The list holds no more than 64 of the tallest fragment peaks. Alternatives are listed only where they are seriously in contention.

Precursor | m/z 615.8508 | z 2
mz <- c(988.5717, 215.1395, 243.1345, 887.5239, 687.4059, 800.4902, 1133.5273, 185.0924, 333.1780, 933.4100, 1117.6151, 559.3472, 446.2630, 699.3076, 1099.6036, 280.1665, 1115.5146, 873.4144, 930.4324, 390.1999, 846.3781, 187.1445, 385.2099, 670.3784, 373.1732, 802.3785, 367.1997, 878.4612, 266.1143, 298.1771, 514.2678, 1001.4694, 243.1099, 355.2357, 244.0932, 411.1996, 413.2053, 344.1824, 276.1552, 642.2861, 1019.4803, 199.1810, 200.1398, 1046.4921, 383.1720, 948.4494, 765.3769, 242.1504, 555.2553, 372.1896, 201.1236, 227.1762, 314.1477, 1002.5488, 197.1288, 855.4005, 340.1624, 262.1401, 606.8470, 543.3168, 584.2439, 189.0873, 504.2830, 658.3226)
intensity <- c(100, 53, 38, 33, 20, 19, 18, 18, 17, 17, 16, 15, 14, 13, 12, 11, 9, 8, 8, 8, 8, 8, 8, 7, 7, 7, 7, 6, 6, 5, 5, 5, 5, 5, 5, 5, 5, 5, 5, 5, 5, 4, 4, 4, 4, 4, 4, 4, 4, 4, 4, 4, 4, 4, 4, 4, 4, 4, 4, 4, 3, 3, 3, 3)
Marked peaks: y2 +EK at 276.1552; y3 +G at 333.1780; y4 +L at 446.2630; y5 +L at 559.3472; y6 +Q at 687.4059; y7 +L at 800.4902; y8 +S at 887.5239; y9 +T at 988.5717; y10 +E at 1117.6151; b2 +LE at 243.1345; b3 +T at 344.1824; y6-NH3 at 670.3784; y10-H2O at 1099.6036; b4-H2O at 413.2053; a2 at 215.1395; prec-H2O 2+ at 606.8470; int(TS) at 189.0873; int(LL-CO) at 199.1810; int(SL) at 201.1236; int(LL) at 227.1762; int(LQ) at 242.1504; int(LQL) at 355.2357
Putative IDs:
#1 LETSLQLLGEK (confidence 0.99)
PTMs: none; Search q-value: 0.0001; Species: Saccharomyces cerevisiae; Precursor neutral mass: 1229.687 Da; Order not fixed by the main ion series: E10-K11

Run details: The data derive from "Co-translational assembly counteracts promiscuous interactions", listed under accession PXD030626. Sample source (organism): Saccharomyces cerevisiae. Sample conditions: material: affinity pull-down eluate. Protease: trypsin. The instrument in this experiment was Orbitrap Fusion Lumos. Multiply charged fragments may be listed at their singly charged m/z, since the data were charge-deconvoluted.